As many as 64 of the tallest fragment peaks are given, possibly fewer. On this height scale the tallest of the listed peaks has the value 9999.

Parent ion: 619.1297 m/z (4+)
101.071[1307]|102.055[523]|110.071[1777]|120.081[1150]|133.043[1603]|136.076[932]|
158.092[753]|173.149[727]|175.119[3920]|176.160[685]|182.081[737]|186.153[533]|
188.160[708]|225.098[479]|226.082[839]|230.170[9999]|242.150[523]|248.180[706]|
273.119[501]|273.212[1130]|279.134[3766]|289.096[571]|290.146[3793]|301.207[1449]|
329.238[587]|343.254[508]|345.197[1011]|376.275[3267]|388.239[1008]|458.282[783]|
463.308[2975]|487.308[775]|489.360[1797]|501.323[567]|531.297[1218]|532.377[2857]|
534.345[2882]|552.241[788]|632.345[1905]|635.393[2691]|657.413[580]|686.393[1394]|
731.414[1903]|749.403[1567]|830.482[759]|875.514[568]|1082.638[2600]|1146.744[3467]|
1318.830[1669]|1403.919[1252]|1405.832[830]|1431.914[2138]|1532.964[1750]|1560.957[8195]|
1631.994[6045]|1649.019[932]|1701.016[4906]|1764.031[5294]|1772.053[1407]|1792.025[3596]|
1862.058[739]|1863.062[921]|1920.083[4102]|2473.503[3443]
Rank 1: [TMT6plex]-ALSVGLVK[TMT6plex]GSIDEVDK[TMT6plex]R
Estimated probability: 0.90
Modified residues: a TMT 6/10/11-plex tag on the N-terminus, a TMT 6/10/11-plex tag on K8 and a TMT 6/10/11-plex tag on K16 | Chemical formula: C101[13C]12H196N25[15N]3O32 | Precursor error: +0.5 ppm | Matched intensity: 21% | Bond coverage: 6 of 16 | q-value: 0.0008 | Precursor neutral mass: 2472.490 Da
Ions assigned: 102.055 imm(E), 158.092 y1-NH3+, 175.119 y1+, 230.170 cleaved tag, 273.212 a1+, 301.207 b1+, 501.323 b3+, 532.377 y2+, 657.413 b5+, 875.514 y5+, 2473.503 parent+

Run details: Sample organism: Homo sapiens. Sample conditions: material: esophageal biopsy; multiplexed: Barrett's esophagus, paired adjacent normal and non-Barrett's control biopsies. Digestion: trypsin. Tandem mass spectra were obtained on Q Exactive HF-X. Peaks come from MaxQuant's processed lists, in which most multiply charged fragments are given as 1+.